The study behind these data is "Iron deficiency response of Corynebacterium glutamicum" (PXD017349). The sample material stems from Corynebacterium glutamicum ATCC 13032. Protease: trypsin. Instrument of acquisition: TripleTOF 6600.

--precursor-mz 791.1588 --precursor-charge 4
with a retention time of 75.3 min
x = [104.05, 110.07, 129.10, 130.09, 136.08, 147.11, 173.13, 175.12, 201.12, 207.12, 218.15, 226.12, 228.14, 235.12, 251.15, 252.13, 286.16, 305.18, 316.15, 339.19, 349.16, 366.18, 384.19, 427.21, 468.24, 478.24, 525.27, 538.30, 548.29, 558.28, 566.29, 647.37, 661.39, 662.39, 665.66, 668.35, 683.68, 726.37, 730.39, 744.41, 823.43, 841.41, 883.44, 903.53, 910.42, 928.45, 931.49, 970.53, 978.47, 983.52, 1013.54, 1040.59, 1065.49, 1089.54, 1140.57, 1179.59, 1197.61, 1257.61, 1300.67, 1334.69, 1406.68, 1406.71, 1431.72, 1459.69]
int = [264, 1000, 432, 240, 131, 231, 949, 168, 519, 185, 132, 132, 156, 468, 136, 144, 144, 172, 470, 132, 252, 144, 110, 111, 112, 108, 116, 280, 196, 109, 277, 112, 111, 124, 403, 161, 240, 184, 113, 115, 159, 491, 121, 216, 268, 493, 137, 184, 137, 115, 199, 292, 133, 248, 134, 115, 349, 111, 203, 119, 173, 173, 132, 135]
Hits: {"SLDLHPERTIEDSIVGMMPHNKLTAASAK": "90%"}
Modified residues: none; Elemental formula: C135H225N39O44S2; Theoretical neutral mass: 3160.6009 Da; Precursor error: +1.6 ppm; Matched intensity: 45%; Protein: Large ribosomal subunit protein uL13 (rplM, Q8NST6); Organism: Corynebacterium glutamicum; Observed mass: 3160.606 Da; Order taken from the database: S1-L2, L4-H5, P6-T9, I10-D12, S13-P19, N21-K22, T24-A26
Matched peaks: 110.07 [imm. H], 173.13 [a2], 201.12 [b2], 316.15 [b3], 129.10 [y1-18], 1040.59 [y10], 538.30 [a5], 566.29 [b5], 104.05 [imm. M], 349.16 [internal-PHN], 130.09 [y1-17], 147.11 [y1], 903.53 [y9], 548.29 [y6], 1406.71 [b12], 305.18 [y3], 366.18 [internal-DLH], 218.15 [y2], 525.27 [b9^2], 661.39 [y7]